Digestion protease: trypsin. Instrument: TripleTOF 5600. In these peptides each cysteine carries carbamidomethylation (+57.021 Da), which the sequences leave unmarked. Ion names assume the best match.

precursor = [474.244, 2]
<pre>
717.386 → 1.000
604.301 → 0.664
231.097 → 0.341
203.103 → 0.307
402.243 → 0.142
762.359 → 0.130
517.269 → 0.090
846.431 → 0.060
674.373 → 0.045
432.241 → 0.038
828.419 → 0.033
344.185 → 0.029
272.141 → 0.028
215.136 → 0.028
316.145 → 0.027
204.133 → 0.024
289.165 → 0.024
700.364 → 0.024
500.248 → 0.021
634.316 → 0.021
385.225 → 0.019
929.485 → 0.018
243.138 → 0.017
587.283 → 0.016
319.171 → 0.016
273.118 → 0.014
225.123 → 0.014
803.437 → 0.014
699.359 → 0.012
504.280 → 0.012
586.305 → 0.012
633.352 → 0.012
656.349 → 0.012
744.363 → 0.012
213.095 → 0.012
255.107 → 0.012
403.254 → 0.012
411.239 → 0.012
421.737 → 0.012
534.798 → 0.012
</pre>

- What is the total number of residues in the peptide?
  Its length is 8 residues.

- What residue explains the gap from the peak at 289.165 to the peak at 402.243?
  The match is leucine or isoleucine (L/I): gap 113.078, residue mass 113.084.

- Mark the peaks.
  - a2, 203.10
- b2, 231.10
- y2, 289.17
- b3, 344.19
- y3-NH3, 385.23
- y3, 402.24
- y4-NH3, 500.25
- y4, 517.27
- y5-NH3, 587.28
- y5, 604.30
- y6-NH3, 700.36
- y6, 717.39
- y7-H2O, 828.42
- y7, 846.43

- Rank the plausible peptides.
  TEISDLNR
Confidence in the match: confident, 99%

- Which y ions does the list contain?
  y2, y3, y4, y5, y6 and y7.

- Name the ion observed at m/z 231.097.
  Assignment for m/z 231.097: b2, i.e. the first 2 residues (TE), charge 1+.

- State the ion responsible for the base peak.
  What appears at m/z 717.386 is y6, namely the last 6 residues (ISDLNR), charge 1+.

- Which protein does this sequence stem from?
  Simple type II keratin K8a (S1) (S1, Q90YH3), residues 337 to 344; it is shared, with other genes numbering 1.